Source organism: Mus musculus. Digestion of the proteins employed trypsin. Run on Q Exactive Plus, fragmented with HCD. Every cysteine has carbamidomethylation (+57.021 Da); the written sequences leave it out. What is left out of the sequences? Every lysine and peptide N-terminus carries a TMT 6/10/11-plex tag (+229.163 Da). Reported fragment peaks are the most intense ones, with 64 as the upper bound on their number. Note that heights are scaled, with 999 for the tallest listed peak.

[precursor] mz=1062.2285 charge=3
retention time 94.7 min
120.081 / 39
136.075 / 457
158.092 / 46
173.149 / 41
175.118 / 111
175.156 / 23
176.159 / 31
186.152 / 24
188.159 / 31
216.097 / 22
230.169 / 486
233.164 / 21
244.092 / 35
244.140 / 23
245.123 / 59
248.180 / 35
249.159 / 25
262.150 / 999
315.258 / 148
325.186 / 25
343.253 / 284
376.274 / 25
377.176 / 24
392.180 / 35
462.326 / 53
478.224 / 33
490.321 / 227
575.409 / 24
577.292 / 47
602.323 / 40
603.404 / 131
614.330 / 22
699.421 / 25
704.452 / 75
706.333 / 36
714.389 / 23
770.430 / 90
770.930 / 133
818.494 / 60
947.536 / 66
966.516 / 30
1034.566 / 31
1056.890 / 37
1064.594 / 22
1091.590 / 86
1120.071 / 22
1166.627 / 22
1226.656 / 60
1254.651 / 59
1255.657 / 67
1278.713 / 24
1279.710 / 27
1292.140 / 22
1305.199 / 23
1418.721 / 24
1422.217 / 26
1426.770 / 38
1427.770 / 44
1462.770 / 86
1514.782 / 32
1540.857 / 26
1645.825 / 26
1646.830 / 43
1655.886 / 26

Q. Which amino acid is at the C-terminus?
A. Arginine [R].

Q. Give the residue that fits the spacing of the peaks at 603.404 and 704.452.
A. gap=101.048; residue=threonine (T); residue mass=101.048

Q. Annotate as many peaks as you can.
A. imm(F) 120.081; imm(Y) 136.075; y1-NH3 158.092; y1 175.118; int TN 216.097; intact tag 230.169; int NE 244.092; y2-H2O 244.140; y2-NH3 245.123; y2 262.150; a1 315.258; b1 343.253; y3 377.176; int YLD 392.180; a2 462.326; y4 478.224; b2 490.321; a3 575.409; y5 577.292; b3 603.404; b4 704.452; y6 706.333; y11++ 770.430; y11++ iso1 770.930; b5 818.494; b6 947.536; b7 1034.566; b8 1091.590; y8 1226.656; b9 1254.651; b9 iso1 1255.657; y10 1426.770; y10 iso1 1427.770; b12 1645.825; b12 iso1 1646.830

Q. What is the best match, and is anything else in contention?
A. LFLTNESGYYLDISLYKEVTDSR - 0.99

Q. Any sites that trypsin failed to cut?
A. The count is 1, after K17.

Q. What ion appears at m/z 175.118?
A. The ion y1 gives the peak at m/z 175.118; it corresponds to the last residue (R), charge 1+.

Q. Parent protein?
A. Acetyl-CoA carboxylase 1 (Acaca, Q5SWU9), residues 1529 to 1551.